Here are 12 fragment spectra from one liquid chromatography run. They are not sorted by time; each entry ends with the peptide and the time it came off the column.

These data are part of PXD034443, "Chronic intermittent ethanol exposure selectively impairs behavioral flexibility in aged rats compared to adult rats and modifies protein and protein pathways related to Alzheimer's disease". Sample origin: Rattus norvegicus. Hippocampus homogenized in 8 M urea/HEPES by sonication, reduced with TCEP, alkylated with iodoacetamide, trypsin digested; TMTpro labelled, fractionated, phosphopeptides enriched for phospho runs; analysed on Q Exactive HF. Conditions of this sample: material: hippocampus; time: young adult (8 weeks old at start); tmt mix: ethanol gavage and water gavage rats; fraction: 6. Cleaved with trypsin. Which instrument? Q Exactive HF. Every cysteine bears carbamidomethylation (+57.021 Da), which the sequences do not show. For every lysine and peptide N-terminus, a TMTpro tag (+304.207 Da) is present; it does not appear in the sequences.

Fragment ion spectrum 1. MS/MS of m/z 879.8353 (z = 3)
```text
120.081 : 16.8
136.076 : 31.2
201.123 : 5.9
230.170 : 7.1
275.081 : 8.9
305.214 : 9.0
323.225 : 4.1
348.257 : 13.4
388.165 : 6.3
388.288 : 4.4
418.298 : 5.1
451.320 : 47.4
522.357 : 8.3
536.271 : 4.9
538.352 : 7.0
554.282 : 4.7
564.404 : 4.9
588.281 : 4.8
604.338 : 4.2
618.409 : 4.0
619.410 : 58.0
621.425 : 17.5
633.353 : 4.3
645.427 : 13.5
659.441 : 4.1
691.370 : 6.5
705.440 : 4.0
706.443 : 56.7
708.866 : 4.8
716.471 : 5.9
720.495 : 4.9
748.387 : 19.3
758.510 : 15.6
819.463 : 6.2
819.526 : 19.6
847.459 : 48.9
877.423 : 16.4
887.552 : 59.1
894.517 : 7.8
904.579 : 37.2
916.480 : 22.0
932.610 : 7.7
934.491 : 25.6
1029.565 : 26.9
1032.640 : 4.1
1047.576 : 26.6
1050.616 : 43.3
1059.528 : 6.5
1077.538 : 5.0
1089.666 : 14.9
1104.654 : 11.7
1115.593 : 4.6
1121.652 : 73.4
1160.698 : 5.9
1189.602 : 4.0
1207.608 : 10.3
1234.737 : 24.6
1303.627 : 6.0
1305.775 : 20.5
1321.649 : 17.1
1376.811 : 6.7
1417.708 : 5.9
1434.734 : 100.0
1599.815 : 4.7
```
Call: ANNSGVSLCNLLSALISPAK
Probability correct: 0.99
Fragment annotation: int SL 201.123 | int CN 275.081 | whole tag 305.214 | a1 348.257 | int LCN 388.165 | y1 451.320 | y2 522.357 | b3 604.338 | y3 619.410 | b4 691.370 | y4 706.443 | b5 748.387 | a6 819.463 | y5 819.526 | b6 847.459 | b7-H2O 916.480 | y6 932.610 | b7 934.491 | b8-H2O 1029.565 | b8 1047.576 | b9-H2O 1189.602 | b9 1207.608 | b10-H2O 1303.627 | b10 1321.649 | b11-NH3 1417.708 | b11 1434.734
Retention time: 107.2 min

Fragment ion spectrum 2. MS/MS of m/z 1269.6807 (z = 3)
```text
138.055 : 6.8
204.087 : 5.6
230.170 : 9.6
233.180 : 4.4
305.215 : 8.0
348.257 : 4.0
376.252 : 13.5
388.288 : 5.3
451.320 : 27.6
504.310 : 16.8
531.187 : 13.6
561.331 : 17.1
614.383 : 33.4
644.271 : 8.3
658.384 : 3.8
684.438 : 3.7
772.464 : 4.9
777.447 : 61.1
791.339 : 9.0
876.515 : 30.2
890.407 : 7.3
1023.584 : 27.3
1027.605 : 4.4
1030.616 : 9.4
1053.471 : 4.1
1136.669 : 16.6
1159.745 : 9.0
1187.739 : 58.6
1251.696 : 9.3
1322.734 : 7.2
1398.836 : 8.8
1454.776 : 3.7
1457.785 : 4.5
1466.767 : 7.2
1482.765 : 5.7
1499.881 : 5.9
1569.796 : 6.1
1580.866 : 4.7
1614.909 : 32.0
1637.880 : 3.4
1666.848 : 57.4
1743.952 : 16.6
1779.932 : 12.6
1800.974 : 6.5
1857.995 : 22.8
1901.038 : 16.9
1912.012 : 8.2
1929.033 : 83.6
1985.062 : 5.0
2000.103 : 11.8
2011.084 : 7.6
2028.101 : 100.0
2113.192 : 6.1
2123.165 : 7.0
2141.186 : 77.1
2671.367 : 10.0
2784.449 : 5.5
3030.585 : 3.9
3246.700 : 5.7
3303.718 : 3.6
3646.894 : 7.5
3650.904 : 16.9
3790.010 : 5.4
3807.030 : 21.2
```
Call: AQGPPKPNTDEGGAVLPSCADLFVYYK
Probability correct: 0.99
Fragment annotation: whole tag 305.215 | a1 348.257 | b1 376.252 | y1 451.320 | b2 504.310 | int PSCAD 531.187 | b3 561.331 | y2 614.383 | int PSCADL 644.271 | b4 658.384 | int GPPK 684.438 | y3 777.447 | y4 876.515 | y5 1023.584 | y6 1136.669 | a6 1159.745 | b6 1187.739 | y7 1251.696 | y8 1322.734 | b8 1398.836 | y9 1482.765 | b9 1499.881 | y10 1569.796 | b10 1614.909 | y11 1666.848 | b11 1743.952 | y12 1779.932 | b12 1800.974 | b13 1857.995 | a14 1901.038 | b14-NH3 1912.012 | b14 1929.033 | a15 2000.103 | b15-NH3 2011.084 | b15 2028.101 | a16 2113.192 | b16-H2O 2123.165 | b16 2141.186 | b21 2671.367 | b22 2784.449 | b24 3030.585 | y24 3246.700 | y25 3303.718 | precursor 3807.030
Retention time: 93.3 min

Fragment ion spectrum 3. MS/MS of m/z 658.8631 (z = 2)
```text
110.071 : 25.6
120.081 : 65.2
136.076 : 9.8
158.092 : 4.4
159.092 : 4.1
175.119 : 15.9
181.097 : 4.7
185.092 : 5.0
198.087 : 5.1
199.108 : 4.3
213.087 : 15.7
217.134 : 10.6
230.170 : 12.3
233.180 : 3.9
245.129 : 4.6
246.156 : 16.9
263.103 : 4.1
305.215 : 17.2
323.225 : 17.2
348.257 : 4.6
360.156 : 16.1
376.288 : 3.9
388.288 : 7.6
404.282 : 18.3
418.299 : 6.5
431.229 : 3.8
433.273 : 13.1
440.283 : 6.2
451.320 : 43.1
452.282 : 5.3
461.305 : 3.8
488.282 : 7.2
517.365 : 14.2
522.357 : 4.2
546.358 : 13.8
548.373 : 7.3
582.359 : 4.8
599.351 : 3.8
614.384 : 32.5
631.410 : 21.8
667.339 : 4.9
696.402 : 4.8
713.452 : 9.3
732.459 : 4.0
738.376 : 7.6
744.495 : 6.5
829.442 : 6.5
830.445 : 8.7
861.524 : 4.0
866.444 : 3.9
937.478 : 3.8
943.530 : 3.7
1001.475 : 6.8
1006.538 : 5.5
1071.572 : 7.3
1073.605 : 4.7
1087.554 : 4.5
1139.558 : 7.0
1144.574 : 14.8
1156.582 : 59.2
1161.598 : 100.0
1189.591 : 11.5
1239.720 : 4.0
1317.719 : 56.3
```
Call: FFTELEAR
Probability correct: 0.98
Fragment annotation: F immonium 120.081 | y1-NH3 158.092 | y1 175.119 | y2 246.156 | whole tag 305.215 | b1 452.282 | y4 488.282 | b2 599.351 | b4 829.442 | b6 1071.572
Retention time: 84.6 min

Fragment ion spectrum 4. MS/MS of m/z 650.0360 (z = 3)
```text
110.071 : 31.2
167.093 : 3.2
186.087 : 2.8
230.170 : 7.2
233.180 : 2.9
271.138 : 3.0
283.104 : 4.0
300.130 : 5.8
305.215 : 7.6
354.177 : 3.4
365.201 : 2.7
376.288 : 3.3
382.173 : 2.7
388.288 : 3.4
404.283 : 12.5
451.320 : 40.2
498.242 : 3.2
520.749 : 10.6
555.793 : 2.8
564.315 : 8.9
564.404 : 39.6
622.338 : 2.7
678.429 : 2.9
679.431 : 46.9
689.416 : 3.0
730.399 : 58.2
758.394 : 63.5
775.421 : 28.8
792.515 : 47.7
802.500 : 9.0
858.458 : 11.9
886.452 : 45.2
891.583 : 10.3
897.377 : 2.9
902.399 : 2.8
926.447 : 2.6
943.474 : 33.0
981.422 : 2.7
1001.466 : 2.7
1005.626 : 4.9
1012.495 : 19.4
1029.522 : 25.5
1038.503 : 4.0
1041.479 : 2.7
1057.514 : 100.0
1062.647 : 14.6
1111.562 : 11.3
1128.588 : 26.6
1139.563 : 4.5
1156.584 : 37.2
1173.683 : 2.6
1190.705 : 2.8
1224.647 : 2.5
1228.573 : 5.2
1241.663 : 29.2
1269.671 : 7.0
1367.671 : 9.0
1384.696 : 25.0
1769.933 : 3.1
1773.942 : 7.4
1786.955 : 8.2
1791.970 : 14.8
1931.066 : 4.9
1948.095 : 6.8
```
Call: VCGHQGNVLDIK
Probability correct: 0.99
Fragment annotation: H immonium 110.071 | int QG 186.087 | int GNV 271.138 | int QGN 300.130 | whole tag 305.215 | a1 376.288 | b1 404.283 | y1 451.320 | b7-NH3++ 520.749 | b2 564.315 | y2 564.404 | y3 679.431 | a4 730.399 | b4 758.394 | y4 792.515 | a5 858.458 | b5 886.452 | y5 891.583 | b6-NH3 926.447 | b6 943.474 | y6 1005.626 | a7 1029.522 | b7 1057.514 | y7 1062.647 | a8 1128.588 | b8-NH3 1139.563 | b8 1156.584 | y8-NH3 1173.683 | y8 1190.705 | b9 1269.671 | b10-NH3 1367.671 | b10 1384.696 | precursor 1948.095
Retention time: 59.3 min

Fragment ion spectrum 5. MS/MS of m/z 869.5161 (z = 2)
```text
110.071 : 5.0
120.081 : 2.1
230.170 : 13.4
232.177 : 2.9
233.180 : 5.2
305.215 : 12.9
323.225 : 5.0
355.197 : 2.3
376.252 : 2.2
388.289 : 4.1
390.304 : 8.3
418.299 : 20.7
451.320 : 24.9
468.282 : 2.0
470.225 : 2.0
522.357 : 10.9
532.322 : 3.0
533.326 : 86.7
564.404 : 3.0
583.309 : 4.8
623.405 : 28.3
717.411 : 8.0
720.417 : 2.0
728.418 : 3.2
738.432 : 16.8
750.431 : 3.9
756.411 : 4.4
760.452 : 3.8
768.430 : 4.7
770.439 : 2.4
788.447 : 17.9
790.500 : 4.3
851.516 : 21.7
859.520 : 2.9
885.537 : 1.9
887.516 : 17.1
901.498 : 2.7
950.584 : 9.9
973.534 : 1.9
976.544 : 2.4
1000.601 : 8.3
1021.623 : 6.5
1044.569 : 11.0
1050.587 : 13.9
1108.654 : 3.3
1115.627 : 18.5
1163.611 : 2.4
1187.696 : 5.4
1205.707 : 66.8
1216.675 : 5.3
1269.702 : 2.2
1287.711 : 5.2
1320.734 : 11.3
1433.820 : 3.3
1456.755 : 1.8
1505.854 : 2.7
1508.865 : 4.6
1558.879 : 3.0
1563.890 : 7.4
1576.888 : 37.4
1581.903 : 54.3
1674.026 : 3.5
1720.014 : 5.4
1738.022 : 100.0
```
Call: LDPSAVLDTAK
Probability correct: 0.99
Fragment annotation: whole tag 305.215 | int PSAV 355.197 | a1 390.304 | b1 418.299 | y1 451.320 | int PSAVL 468.282 | y2 522.357 | b2 533.326 | int PSAVLD 583.309 | y3 623.405 | b4 717.411 | y4-H2O 720.417 | y4 738.432 | a5 760.452 | b5-H2O 770.439 | b5 788.447 | y5 851.516 | a6 859.520 | b6 887.516 | y6 950.584 | b7 1000.601 | y7 1021.623 | y8 1108.654 | b8 1115.627 | y9-H2O 1187.696 | y9 1205.707 | b9 1216.675 | b10-H2O 1269.702 | b10 1287.711 | y10 1320.734 | precursor 1738.022
Retention time: 89.2 min

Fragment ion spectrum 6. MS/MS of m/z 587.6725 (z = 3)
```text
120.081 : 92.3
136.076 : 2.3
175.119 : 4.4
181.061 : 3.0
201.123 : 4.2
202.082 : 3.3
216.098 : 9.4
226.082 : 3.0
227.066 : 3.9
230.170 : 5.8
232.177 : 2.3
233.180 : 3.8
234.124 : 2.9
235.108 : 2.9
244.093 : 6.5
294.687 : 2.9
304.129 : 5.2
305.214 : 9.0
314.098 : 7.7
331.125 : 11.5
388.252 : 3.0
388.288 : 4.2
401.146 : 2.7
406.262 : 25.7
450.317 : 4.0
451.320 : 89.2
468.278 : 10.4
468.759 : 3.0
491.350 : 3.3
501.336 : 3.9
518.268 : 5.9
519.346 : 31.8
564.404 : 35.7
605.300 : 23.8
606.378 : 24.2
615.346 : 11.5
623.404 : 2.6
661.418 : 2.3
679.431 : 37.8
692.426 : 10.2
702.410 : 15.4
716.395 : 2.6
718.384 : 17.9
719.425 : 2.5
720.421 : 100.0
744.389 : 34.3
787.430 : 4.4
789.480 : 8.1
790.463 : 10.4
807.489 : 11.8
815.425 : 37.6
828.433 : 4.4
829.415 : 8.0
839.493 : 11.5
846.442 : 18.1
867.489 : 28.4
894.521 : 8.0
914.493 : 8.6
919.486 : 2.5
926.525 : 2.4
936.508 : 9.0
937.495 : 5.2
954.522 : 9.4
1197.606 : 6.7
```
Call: TISNFSQDIK
Probability correct: 0.99
Fragment annotation: F immonium 120.081 | int IS 201.123 | int SN 202.082 | int SQ 216.098 | int FS 235.108 | int QD 244.093 | whole tag 305.214 | int SQD 331.125 | b1 406.262 | y1 451.320 | a2 491.350 | b2-H2O 501.336 | b2 519.346 | y2 564.404 | b3 606.378 | y3-H2O 661.418 | y3 679.431 | a4 692.426 | b4-H2O 702.410 | b4 720.421 | y4-H2O 789.480 | y4-NH3 790.463 | y4 807.489 | a5 839.493 | b5 867.489 | y5 894.521 | a6 926.525 | b6-H2O 936.508 | b6-NH3 937.495 | b6 954.522 | b8 1197.606
Retention time: 73.6 min

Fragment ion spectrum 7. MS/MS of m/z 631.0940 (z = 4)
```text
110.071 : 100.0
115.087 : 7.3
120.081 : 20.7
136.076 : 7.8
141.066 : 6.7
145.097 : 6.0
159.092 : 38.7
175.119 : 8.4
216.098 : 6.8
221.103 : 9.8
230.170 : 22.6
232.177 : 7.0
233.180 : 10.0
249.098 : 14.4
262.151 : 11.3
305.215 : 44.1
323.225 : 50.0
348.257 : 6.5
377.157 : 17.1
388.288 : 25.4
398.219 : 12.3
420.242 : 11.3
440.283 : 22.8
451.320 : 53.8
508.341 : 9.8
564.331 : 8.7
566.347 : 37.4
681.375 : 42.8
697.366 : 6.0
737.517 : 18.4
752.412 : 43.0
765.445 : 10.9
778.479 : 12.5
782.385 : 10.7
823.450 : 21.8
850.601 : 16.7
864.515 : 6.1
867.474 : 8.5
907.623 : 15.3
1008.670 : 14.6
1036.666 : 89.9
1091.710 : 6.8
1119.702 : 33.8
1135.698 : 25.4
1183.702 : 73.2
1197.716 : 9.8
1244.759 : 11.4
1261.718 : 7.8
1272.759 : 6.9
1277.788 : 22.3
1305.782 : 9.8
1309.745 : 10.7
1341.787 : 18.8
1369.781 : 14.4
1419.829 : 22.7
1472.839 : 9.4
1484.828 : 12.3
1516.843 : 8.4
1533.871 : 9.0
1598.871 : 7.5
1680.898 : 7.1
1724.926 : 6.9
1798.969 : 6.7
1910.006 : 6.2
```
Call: KLGEM(ox)WNNTAADDK
Probability correct: 0.99
Fragment annotation: W immonium 159.092 | whole tag 305.215 | y1 451.320 | y2 566.347 | y3 681.375 | b1 737.517 | y4 752.412 | y5 823.450 | b2 850.601 | b3 907.623 | a4 1008.670 | b4 1036.666 | b5-CH4SO 1119.702 | b5 1183.702 | b6-CH4SO 1305.782 | a6 1341.787 | b6 1369.781 | b7-CH4SO 1419.829 | b8-CH4SO 1533.871 | b9-H2O 1680.898
Retention time: 58.6 min

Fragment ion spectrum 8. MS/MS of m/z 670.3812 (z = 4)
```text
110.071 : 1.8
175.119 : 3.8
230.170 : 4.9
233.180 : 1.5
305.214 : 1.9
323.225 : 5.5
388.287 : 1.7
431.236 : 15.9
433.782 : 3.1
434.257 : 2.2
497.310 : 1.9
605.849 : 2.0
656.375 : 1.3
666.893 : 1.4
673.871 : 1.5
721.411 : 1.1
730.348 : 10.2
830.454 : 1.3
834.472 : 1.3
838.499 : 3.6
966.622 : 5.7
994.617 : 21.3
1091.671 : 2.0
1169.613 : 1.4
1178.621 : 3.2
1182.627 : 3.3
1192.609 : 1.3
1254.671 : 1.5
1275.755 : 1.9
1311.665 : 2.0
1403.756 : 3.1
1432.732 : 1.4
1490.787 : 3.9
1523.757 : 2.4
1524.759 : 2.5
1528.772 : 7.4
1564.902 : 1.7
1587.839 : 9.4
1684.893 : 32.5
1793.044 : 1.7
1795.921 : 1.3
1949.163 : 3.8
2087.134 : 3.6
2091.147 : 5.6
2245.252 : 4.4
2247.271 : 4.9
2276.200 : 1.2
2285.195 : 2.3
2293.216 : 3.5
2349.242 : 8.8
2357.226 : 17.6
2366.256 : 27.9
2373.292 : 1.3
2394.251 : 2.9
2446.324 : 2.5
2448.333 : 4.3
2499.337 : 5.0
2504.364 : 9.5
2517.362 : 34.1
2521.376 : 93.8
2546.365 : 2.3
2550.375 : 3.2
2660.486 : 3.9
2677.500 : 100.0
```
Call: EKQPPSGPSKPSDGQAR
Probability correct: 0.99
Fragment annotation: y1 175.119 | whole tag 305.214 | y4 431.236 | b2++ 433.782 | b1 434.257 | b7++ 666.893 | y10++ 673.871 | y7 730.348 | a3 966.622 | b3 994.617 | b4 1091.671 | b6 1275.755 | y11 1403.756 | y12 1490.787 | y13 1587.839 | y14 1684.893 | y15-NH3 1795.921 | b10 1949.163 | y16 2245.252
Retention time: 35.4 min

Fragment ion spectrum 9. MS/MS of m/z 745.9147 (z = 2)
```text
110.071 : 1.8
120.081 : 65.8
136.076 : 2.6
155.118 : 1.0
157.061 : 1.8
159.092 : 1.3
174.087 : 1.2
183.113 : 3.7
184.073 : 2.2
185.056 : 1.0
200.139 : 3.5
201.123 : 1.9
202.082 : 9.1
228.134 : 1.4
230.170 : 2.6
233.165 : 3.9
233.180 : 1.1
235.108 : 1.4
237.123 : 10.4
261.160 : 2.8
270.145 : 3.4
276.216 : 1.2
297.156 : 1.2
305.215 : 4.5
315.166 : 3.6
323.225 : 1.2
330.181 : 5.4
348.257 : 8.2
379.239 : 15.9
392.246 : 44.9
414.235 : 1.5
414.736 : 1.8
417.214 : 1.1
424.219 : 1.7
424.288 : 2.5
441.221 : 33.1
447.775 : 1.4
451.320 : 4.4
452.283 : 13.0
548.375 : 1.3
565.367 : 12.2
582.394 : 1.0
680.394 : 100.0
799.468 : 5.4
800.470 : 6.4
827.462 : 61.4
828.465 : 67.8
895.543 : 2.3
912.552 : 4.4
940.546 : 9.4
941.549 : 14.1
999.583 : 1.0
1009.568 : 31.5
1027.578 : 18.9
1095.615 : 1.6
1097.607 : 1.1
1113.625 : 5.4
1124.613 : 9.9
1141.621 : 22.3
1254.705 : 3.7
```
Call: FLDFISNIFA
Probability correct: 0.99
Fragment annotation: F immonium 120.081 | int SN-CO 174.087 | int IS-H2O 183.113 | int SN-H2O 184.073 | int NI-CO 200.139 | int IS 201.123 | int SN 202.082 | int NI 228.134 | int FI-CO 233.165 | y2 237.123 | int FI 261.160 | int ISN-H2O 297.156 | whole tag 305.215 | int ISN 315.166 | a1 424.288 | b1 452.283 | b2 565.367 | b3 680.394 | a4 799.468 | b4 827.462 | a5 912.552 | b5 940.546 | a6 999.583 | b6-H2O 1009.568 | b6 1027.578 | a7 1113.625 | b7 1141.621 | b8 1254.705
Retention time: 110.2 min

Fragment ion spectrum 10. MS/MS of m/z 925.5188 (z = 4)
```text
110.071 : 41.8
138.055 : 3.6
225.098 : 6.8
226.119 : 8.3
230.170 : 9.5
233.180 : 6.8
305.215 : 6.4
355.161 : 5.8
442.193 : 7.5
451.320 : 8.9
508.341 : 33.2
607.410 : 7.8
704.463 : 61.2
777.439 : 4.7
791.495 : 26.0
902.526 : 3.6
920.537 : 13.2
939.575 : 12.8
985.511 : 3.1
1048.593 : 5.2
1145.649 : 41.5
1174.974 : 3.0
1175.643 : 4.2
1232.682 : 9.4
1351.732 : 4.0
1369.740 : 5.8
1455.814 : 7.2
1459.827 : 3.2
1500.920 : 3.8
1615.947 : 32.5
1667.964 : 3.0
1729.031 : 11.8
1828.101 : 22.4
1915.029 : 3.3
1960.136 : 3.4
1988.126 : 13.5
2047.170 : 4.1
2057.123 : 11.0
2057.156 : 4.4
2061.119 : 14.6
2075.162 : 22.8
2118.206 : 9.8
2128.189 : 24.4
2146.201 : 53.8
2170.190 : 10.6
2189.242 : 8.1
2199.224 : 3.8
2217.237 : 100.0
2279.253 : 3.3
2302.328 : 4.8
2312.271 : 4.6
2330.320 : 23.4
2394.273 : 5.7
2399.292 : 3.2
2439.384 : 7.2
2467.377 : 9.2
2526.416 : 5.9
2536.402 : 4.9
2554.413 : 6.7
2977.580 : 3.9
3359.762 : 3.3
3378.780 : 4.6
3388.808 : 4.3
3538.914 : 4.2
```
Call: SKDKEDLVCSAALHSPQESPVGK
Probability correct: 0.99
Fragment annotation: H immonium 110.071 | int HS 225.098 | int PQ 226.119 | whole tag 305.215 | int PQE 355.161 | int SPQE 442.193 | y1 451.320 | y2 508.341 | y3 607.410 | y4 704.463 | y12++ 777.439 | y5 791.495 | y6-H2O 902.526 | y6 920.537 | b3 939.575 | y7 1048.593 | y8 1145.649 | y9 1232.682 | y10-H2O 1351.732 | y10 1369.740 | b5 1500.920 | b6 1615.947 | b7 1729.031 | b8 1828.101 | a9 1960.136 | b9 1988.126 | a10 2047.170 | b10-H2O 2057.156 | b10 2075.162 | a11 2118.206 | b11-H2O 2128.189 | b11 2146.201 | a12 2189.242 | b12-H2O 2199.224 | b12 2217.237 | a13 2302.328 | b13 2330.320 | a14 2439.384 | b14 2467.377 | a15 2526.416 | b15-H2O 2536.402 | b15 2554.413 | b19-H2O 2977.580
Retention time: 62.2 min

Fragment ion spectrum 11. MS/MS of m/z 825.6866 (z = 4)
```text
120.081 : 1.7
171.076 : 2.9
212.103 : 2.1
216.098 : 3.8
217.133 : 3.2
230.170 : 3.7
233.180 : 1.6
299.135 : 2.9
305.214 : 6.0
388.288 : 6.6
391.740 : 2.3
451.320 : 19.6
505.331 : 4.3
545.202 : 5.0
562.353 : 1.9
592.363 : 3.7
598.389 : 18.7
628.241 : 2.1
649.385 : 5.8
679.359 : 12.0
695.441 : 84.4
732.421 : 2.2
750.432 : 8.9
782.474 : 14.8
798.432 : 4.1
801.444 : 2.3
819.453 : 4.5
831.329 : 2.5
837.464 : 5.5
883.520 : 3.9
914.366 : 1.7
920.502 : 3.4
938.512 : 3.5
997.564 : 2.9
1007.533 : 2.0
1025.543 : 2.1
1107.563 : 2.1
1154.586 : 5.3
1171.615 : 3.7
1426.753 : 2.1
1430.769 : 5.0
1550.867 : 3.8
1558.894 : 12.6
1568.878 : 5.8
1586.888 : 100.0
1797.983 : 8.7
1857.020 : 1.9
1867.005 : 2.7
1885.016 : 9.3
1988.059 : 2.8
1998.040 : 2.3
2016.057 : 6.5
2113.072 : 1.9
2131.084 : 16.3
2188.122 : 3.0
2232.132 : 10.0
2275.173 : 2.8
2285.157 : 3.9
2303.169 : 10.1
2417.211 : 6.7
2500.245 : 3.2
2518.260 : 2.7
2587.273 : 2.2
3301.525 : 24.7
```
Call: SISGTSTSEKPNSMDTANTSPFK
Probability correct: 0.99
Fragment annotation: F immonium 120.081 | int PN 212.103 | int NT 216.098 | int PNS 299.135 | whole tag 305.214 | y4++ 391.740 | y1 451.320 | b2 505.331 | int PNSMD 545.202 | int EK 562.353 | b3 592.363 | y2 598.389 | b4 649.385 | y3 695.441 | b5-H2O 732.421 | b5 750.432 | y4 782.474 | b6-H2O 819.453 | b6 837.464 | y5 883.520 | b7-H2O 920.502 | b7 938.512 | y6 997.564 | b8-H2O 1007.533 | b8 1025.543 | b16-H2O++ 1107.563 | b9 1154.586 | a10 1558.894 | b10-H2O 1568.878 | b10 1586.888 | b12 1797.983 | a13 1857.020 | b13-H2O 1867.005 | b13 1885.016 | a14 1988.059 | b14-H2O 1998.040 | b14 2016.057 | b15-H2O 2113.072 | b15 2131.084 | b16 2232.132 | y15 2275.173 | b17-H2O 2285.157 | b17 2303.169 | b18 2417.211 | b19-H2O 2500.245 | b19 2518.260 | b20-H2O 2587.273
Retention time: 65.6 min

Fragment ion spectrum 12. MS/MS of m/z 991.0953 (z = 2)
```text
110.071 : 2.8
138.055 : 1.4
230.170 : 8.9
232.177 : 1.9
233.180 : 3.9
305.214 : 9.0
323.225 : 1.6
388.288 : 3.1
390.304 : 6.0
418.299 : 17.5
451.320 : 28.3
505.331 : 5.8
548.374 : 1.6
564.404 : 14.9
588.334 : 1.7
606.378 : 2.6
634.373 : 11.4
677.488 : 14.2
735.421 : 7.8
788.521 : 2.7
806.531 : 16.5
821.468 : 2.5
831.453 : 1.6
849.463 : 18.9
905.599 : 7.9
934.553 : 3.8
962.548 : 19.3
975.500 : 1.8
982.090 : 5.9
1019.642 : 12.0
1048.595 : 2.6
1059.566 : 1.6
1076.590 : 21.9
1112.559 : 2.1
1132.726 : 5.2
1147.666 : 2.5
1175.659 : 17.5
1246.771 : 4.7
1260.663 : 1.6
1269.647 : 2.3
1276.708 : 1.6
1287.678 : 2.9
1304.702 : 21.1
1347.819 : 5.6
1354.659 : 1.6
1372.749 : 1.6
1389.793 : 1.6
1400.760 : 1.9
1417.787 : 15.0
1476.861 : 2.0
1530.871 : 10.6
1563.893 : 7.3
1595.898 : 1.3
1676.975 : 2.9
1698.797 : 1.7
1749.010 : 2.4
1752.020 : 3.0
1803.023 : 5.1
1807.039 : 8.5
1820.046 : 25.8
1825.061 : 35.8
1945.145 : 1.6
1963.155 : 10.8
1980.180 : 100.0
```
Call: LSETNLNVELLK
Probability correct: 0.99
Fragment annotation: whole tag 305.214 | a1 390.304 | b1 418.299 | y1 451.320 | b2 505.331 | y2 564.404 | a3 606.378 | b3 634.373 | y3 677.488 | b4 735.421 | y4-H2O 788.521 | y4 806.531 | a5 821.468 | b5-H2O 831.453 | b5 849.463 | y5 905.599 | a6 934.553 | b6 962.548 | precursor-H2O++ 982.090 | y6 1019.642 | a7 1048.595 | b7-NH3 1059.566 | b7 1076.590 | y7 1132.726 | a8 1147.666 | b8 1175.659 | y8 1246.771 | a9 1276.708 | b9-NH3 1287.678 | b9 1304.702 | y9 1347.819 | a10 1389.793 | b10-NH3 1400.760 | b10 1417.787 | y10 1476.861 | b11 1530.871 | y11 1563.893
Retention time: 93.7 min